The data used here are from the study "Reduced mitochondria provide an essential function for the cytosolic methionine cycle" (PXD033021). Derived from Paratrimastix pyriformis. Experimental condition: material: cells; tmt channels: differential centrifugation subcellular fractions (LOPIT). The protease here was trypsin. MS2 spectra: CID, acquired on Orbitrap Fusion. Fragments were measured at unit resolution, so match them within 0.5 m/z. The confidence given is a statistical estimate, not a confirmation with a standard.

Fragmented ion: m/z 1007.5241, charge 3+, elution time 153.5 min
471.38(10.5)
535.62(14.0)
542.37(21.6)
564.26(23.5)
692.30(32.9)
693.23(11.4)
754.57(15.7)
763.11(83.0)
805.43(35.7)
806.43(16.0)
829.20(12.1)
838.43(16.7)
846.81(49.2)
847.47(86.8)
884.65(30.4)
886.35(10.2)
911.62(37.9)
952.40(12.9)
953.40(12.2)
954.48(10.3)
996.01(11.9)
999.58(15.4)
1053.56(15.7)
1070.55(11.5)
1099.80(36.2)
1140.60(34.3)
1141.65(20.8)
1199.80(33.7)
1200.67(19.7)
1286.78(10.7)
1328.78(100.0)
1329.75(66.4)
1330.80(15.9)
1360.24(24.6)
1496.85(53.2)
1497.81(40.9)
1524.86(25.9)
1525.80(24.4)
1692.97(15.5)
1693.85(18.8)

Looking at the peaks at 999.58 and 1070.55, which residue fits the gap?
Observed 70.97, residue mass 71.04, matched to alanine (A).

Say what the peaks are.
y4: 564.26
y5: 692.30
y6: 805.43
y7: 952.40
y8: 1053.56
y9: 1140.60
y13: 1524.86
y13^2: 763.11
y15: 1692.97
y15^2: 846.81
y16^2: 911.62
b2: 471.38
b3: 542.37
b8: 999.58
b9: 1070.55
b10: 1199.80
b11: 1328.78
b13: 1496.85
b20-H2O^2: 1099.80
y15-NH3^2 or y15-H2O^2: 838.43
b16^2 or b7: 884.65
y5 13C: 693.23
y6 13C: 806.43
y9 13C: 1141.65
b10 13C: 1200.67
b11 13C: 1329.75
b13 13C: 1497.81
y13 13C: 1525.80
y15 13C: 1693.85

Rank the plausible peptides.
1) (tmt)-QIAAGTLDAEEPAPSSLSTFLQNFQR	99%

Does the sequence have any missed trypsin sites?
No, none.